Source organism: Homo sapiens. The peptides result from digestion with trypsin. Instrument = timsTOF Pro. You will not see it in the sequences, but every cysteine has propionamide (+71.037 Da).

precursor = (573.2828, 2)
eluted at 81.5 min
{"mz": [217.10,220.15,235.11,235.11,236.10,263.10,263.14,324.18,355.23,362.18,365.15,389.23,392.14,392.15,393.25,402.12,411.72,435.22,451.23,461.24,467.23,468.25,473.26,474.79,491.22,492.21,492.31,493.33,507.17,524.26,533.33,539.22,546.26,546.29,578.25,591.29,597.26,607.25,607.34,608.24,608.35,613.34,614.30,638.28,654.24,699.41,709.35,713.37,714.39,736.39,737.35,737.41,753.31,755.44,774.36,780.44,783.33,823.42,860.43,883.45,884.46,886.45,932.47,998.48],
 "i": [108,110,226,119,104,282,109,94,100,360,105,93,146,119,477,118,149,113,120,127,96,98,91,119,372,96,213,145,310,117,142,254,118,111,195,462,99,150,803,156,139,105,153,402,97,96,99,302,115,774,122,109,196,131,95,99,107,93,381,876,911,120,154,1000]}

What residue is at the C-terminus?
Lysine, K.

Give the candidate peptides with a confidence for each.
* FDFEDVFVK, 99%

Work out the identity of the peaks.
- 998.48: y8
- 884.46: y7 M+1
- 883.45: y7
- 607.34: y5
- 736.39: y6
- 393.25: y3
- 507.17: int(DFED)
- 263.10: b2
- 539.22: b4
- 235.11: a2
- 492.31: y4
- 753.31: b6
- 654.24: b5

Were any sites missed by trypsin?
None present.

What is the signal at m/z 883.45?
m/z 883.45 is due to y7, that is, the last 7 residues (FEDVFVK), charge 1+.